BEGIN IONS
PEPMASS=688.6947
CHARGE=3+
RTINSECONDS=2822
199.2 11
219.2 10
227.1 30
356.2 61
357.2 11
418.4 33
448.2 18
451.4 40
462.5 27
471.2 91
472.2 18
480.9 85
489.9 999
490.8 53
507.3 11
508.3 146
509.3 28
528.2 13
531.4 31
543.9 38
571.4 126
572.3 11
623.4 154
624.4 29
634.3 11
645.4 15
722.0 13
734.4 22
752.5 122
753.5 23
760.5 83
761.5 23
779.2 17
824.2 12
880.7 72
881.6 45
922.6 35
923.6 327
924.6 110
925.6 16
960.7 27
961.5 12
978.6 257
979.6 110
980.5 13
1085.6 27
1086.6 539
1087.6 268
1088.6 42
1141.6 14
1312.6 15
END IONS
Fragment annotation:
* 489.9 = y6++
* 1086.6 = b6
* 923.6 = b5
* 1087.6 = b6 isotope
* 978.6 = y6
* 623.4 = y3
* 508.3 = y2
* 571.4 = y7++
* 752.5 = y4
* 979.6 = y6 isotope
* 924.6 = b5 isotope
* 480.9 = y6-H2O++
* 760.5 = b4
* 451.4 = y1
* 543.9 = b6++
* 418.4 = b1
* 531.4 = b2
* 624.4 = y3 isotope
* 509.3 = y2 isotope
* 462.5 = b5++
* 753.5 = y4 isotope
* 761.5 = b4 isotope
* 734.4 = y4-H2O
* 1141.6 = y7
Proposed peptide: [iTRAQ8plex]-IINDYYPEEDGK[iTRAQ8plex]
Confidence: near certain, 99%
Close rivals: none in contention
Modified residues: an iTRAQ 8-plex tag on the N-terminus and an iTRAQ 8-plex tag on K12
Theoretical neutral mass: 2063.0673 Da
Mass error: -2.4 ppm
Bond coverage: 9 of 11
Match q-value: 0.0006

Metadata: Source species: Rattus rattus. The sample: material: INS-1E insulinoma cells; strain: INS-1E. Digestion was done with trypsin. Measured on LTQ Orbitrap Velos (CID). Fragment tolerance: 0.5 m/z.